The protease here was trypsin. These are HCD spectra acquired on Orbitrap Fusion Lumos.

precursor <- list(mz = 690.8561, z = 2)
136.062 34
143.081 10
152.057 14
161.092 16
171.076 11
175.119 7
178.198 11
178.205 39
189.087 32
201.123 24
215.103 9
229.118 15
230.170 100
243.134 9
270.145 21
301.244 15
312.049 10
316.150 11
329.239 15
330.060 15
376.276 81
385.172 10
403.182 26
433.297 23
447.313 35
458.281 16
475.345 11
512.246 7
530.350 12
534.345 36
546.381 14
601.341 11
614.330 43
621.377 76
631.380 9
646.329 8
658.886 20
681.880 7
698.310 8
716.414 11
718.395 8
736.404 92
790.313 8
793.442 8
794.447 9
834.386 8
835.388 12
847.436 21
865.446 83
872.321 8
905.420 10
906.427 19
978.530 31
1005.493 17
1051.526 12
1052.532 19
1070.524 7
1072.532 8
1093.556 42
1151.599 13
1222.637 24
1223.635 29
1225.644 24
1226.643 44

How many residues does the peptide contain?
11 residues.

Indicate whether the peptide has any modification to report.
The answer is yes: a TMT 6/10/11-plex tag on K11.

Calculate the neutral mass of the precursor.
Using (m/z − 1.00728) × 2, the mass is 1379.698 Da.

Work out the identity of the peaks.
376.276: y1 +K[+229.1629] | 447.313: y2 +A | 534.345: y3 +S | 621.377: y4 +S | 736.404: y5 +D | 865.446: y6 +E | 978.530: y7 +L | 1093.556: y8 +D | 189.087: b2 +ST | 403.182: b4 +VD | 718.395: y5-H2O | 847.436: y6-H2O | 171.076: b2-H2O | 270.145: b3-H2O | 385.172: b4-H2O | 161.092: a2 | 201.123: TV internal | 215.103: VD internal | 229.118: DL internal | 243.134: LE internal | 316.150: TVD internal | 230.170: intact tag

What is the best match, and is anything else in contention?
STVDLEDSSAK[+229.1629]
Est. probability: 99%

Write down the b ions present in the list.
b2 and b4.